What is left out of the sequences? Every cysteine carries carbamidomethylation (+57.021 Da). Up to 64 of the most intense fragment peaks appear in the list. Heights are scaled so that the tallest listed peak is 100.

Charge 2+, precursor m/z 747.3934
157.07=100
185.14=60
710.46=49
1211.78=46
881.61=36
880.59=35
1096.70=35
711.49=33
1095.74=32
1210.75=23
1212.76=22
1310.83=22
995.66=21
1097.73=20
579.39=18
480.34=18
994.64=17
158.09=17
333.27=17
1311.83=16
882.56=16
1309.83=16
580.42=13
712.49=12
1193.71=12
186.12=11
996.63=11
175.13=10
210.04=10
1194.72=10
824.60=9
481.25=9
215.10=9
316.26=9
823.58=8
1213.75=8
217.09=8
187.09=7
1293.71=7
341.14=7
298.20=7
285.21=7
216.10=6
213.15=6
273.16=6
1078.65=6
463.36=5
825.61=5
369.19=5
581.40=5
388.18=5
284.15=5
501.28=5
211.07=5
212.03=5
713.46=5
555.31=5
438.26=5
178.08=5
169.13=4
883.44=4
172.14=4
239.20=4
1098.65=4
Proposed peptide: AIVDTNGIMVFGTR
Match confidence: 99%
PTMs: none | Molecular formula: C65H108N18O20S | Calculated mass: 1492.7708 Da | Mass error: +1.0 ppm | Matched intensity: 47% | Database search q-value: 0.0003 | Precursor neutral mass: 1492.772 Da | Order not fixed by the main ion series: A1-I2, G12-T13
Marked peaks: [(175.13, "y1"), (333.27, "y3"), (480.34, "y4"), (579.39, "y5"), (710.46, "y6"), (823.58, "y7"), (880.59, "y8"), (994.64, "y9"), (1095.74, "y10"), (1210.75, "y11"), (1309.83, "y12"), (185.14, "b2"), (284.15, "b3"), (316.26, "y3-NH3"), (463.36, "y4-NH3"), (1078.65, "y10-NH3"), (1193.71, "y11-NH3"), (157.07, "a2 or y1-H2O"), (1194.72, "y11-NH3 M+1")]

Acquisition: The protein sample was treated with trypsin for digestion. The spectra were recorded with HCD fragmentation. Fragment masses are of low resolution, good to about 0.5 m/z.